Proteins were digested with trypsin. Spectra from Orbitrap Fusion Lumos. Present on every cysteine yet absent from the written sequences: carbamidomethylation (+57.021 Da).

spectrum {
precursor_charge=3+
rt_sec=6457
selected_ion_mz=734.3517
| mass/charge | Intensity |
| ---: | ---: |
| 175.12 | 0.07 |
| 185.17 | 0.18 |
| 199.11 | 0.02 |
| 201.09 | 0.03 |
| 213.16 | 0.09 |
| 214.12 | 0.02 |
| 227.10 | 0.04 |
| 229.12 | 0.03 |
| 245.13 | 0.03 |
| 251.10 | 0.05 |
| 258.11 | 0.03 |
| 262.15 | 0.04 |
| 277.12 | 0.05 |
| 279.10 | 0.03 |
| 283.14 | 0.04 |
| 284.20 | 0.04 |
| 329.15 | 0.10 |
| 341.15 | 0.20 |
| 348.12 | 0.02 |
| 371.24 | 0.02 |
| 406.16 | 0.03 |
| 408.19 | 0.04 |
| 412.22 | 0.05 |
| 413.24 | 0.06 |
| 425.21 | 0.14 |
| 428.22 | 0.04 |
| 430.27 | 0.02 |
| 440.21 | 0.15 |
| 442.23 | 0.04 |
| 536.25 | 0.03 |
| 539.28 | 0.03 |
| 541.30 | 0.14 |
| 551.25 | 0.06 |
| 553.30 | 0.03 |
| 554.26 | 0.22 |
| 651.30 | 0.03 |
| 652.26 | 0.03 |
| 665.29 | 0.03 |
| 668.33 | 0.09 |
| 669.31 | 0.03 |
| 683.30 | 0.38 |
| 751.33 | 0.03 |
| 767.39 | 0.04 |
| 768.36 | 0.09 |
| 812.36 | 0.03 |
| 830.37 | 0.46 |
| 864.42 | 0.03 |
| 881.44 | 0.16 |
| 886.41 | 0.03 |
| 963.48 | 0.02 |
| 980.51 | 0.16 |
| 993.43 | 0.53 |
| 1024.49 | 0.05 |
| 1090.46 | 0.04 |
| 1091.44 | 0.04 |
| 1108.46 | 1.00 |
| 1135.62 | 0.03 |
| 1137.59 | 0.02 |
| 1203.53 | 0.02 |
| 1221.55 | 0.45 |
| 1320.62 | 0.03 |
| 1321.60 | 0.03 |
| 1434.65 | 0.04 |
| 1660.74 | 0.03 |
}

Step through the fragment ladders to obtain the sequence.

Precursor (3+) at m/z 734.3517: neutral mass 2200.033 Da.

For the y series, read from the C-terminus and start from water plus a proton (19.018):
y1 175.12: +156.10 = R
y2 262.15: +87.03 = S
y3 425.21: +163.06 = Y
y4 554.26: +129.05 = E
y5 683.30: +129.04 = E
y6 830.37: +147.07 = F
y7 993.43: +163.06 = Y
y8 1108.46: +115.03 = D
y9 1221.55: +113.09 = L/I
y10 1320.62: +99.07 = V
y11 1434.65: +114.03 = N
y13 1660.74: +226.09 = a gap that could be E + P
Final y -> MH+: 540.30 = a gap of unknown composition

Reading from the N-terminal end, the b series starts at a proton (1.007):
b2 213.16: +212.15 = a gap that could be L/I + V
b3 284.20: +71.04 = A
b4 413.24: +129.04 = E
b5 541.30: +128.06 = Q
b7 767.39: +226.09 = a gap that could be E + P
b8 881.44: +114.05 = N
b9 980.51: +99.07 = V

Together the steps give <212.15>AEQ<226.09>NVLDYFEEYSR, with each open stretch written as its mass. I and L are not distinguished.

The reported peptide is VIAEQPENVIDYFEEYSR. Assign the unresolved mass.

- VI: calculated 212.152, observed 212.15
- PE: calculated 226.095, observed 226.09
The whole peptide comes to 2200.032 Da, against 2200.033 measured.

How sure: 99%
Fragment annotation: 175.12 is y1, 185.17 is a2, 199.11 is int PE-CO, 201.09 is int AE, 213.16 is b2, 214.12 is int NV, 227.10 is int PE, 229.12 is int ID, 245.13 is y2-NH3, 251.10 is int YS, 258.11 is int EQ, 262.15 is y2, 277.12 is int FE, 279.10 is int DY, 284.20 is b3, 329.15 is int AEQ, 341.15 is int PEN, 406.16 is int FEE, 408.19 is y3-NH3, 413.24 is b4, 425.21 is y3, 440.21 is int PENV, 442.23 is int IAEQ, 541.30 is b5, 553.30 is int PENVI, 554.26 is y4, 665.29 is y5-H2O, 668.33 is int PENVID, 683.30 is y5, 767.39 is b7, 812.36 is y6-H2O, 830.37 is y6, 881.44 is b8, 963.48 is b9-NH3, 980.51 is b9, 993.43 is y7, 1090.46 is y8-H2O, 1091.44 is y8-NH3, 1108.46 is y8, 1203.53 is y9-H2O, 1221.55 is y9, 1320.62 is y10, 1434.65 is y11, 1660.74 is y13